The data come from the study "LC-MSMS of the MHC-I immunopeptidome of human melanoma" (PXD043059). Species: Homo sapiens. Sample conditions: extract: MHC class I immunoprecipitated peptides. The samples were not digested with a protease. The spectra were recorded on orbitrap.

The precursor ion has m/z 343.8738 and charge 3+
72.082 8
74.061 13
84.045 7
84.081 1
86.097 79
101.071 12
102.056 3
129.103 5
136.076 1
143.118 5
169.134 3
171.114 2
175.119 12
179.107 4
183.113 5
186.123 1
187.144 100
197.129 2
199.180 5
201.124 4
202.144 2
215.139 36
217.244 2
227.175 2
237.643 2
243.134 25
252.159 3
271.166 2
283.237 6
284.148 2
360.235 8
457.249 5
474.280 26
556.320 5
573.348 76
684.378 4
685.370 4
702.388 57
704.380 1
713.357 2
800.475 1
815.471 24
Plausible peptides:
1. TIIEVNGKR, 0.99
Formula: C44H80N14O14
Precursor mass error: +1.7 ppm
Share of listed intensity explained: 89%
Cleavages seen: 6 of 8
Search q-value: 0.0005
Protein's organism: Homo sapiens
Precursor neutral mass: 1028.600 Da
Order not fixed by the main ion series: T1-I2, G7-K8
Fragment annotation: 72.082 imm(V), 74.061 a1, 84.045 imm(E-H2O), 84.081 imm(K-NH3), 86.097 imm(L/I), 102.056 imm(E), 175.119 y1, 186.123 int(GK), 187.144 a2, 197.129 b2-H2O, 199.180 int(II-CO), 215.139 b2, 227.175 int(II), 237.643 y4(2+), 243.134 int(IE), 360.235 y3, 457.249 y4-NH3, 474.280 y4, 556.320 y5-NH3, 573.348 y5, 684.378 y6-H2O, 685.370 y6-NH3, 702.388 y6, 815.471 y7